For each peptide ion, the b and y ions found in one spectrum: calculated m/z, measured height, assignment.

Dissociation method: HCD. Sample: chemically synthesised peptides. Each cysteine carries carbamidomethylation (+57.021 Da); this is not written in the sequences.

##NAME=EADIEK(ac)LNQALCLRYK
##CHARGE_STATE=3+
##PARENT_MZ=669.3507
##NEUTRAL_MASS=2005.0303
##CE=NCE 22
# Peak m/z	Height	annotation
201.087	5	b2
316.114	5	b3
370.200	2	y5++
426.742	2	y6++
429.198	2	b4
462.260	2	y7++
526.289	2	y8++
558.241	1	b5
583.311	20	y9++
639.853	37	y10++
724.906	51	y11++
739.392	1	y5
789.427	100	y12++
845.969	12	y13++
852.476	1	y6
903.483	24	y14++
939.001	1	y15++

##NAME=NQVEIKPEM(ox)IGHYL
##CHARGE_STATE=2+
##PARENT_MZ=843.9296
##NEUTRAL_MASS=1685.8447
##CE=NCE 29
# Peak m/z	Height	annotation
243.109	100	b2
295.165	6	y2
342.177	42	b3
432.224	18	y3
471.220	51	b4
489.246	12	y4
584.304	18	b5
602.330	7	y5
673.345	5	y11++
696.851	31	b12++
722.879	15	y12++
749.365	6	y6
778.382	20	b13++
786.908	3	y13++
975.460	54	y8
1085.530	4	b9
1103.555	26	y9
1198.614	8	b10
1216.639	16	y10
1255.635	10	b11
1345.682	20	y11
1444.750	15	y12

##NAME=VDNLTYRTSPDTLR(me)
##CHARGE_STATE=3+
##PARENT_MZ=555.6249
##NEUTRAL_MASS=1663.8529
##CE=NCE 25
# Peak m/z	Height	annotation
189.135	2	y1
215.103	24	b2
308.177	11	y5++
329.146	19	b3
403.266	7	y3
442.230	5	b4
480.267	5	y8++
482.248	1	b8++
518.293	2	y4
525.764	2	b9++
543.277	2	b5
561.799	25	y9++
612.323	85	y10++
615.346	25	y5
668.865	29	y11++
702.378	3	y6
725.886	100	y12++
783.400	91	y13++
803.426	3	y7
1050.521	3	b9

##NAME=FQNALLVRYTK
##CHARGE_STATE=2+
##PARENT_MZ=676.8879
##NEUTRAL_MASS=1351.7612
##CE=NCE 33
# Peak m/z	Height	annotation
147.113	68	y1
248.160	25	y2
276.134	63	b2
390.177	25	b3
461.214	16	b4
567.325	18	y4
603.354	9	y10++
666.393	28	y5
779.477	51	y6
892.561	42	y7
963.599	25	y8
1077.641	100	y9
1105.615	9	b9

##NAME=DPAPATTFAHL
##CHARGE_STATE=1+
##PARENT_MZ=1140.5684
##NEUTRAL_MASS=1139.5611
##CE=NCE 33
# Peak m/z	Height	annotation
213.087	12	b2
269.161	100	y2
284.124	23	b3
340.198	38	y3
381.177	10	b4
452.214	14	b5
487.266	35	y4
553.262	20	b6
588.314	35	y5
654.309	14	b7
689.362	29	y6
760.399	6	y7
801.378	17	b8
857.452	95	y8
872.415	31	b9
928.489	16	y9
1009.474	25	b10
1025.542	92	y10

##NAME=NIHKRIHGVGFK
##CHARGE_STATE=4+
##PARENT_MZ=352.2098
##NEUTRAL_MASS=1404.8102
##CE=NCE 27
# Peak m/z	Height	annotation
147.113	56	y1
294.181	17	y2
322.679	4	y6++
347.882	4	y9+++
351.203	60	y3
393.568	100	y10+++
420.576	8	b11+++
431.263	21	y11+++
450.271	17	y4
457.272	12	y8++
478.780	13	b8++
507.293	17	y5
521.319	41	y9++
528.315	3	b9++
556.825	12	b10++
589.849	12	y10++
757.436	4	y7

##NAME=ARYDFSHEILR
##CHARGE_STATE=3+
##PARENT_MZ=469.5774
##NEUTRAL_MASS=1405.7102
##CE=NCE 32
# Peak m/z	Height	annotation
175.119	44	y1
288.203	17	y2
334.198	52	y5++
377.714	12	y6++
401.287	53	y3
439.201	13	b7++
451.248	10	y7++
503.723	22	b8++
506.236	60	b4
530.330	100	y4
560.265	5	b9++
590.293	13	y9++
653.304	24	b5
667.389	26	y5
740.336	59	b6
754.421	8	y6
877.395	6	b7

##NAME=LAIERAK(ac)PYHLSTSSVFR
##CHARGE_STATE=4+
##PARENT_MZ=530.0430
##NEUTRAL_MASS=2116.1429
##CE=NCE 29
# Peak m/z	Height	annotation
175.119	4	y1
185.128	12	b2
322.187	3	y2
421.256	1	y3
508.288	4	y4
517.275	5	y9++
564.306	4	y14+++
595.320	8	y5
607.320	12	y15+++
611.341	8	b10++
645.015	100	y16+++
647.333	6	y11++
668.694	98	y17+++
696.367	7	y6
783.400	24	y7
896.484	13	y8
1033.542	2	y9

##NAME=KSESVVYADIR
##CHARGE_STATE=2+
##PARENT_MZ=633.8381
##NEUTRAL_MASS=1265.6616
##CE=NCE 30
# Peak m/z	Height	annotation
175.119	6	y1
216.134	6	b2
288.203	100	y2
345.177	6	b3
403.230	2	y3
432.209	2	b4
474.267	4	y4
531.277	8	b5
630.346	8	b6
637.330	18	y5
736.399	27	y6
793.409	3	b7
835.467	9	y7
864.446	1	b8
922.499	16	y8
979.473	28	b9
1051.542	16	y9
1138.574	35	y10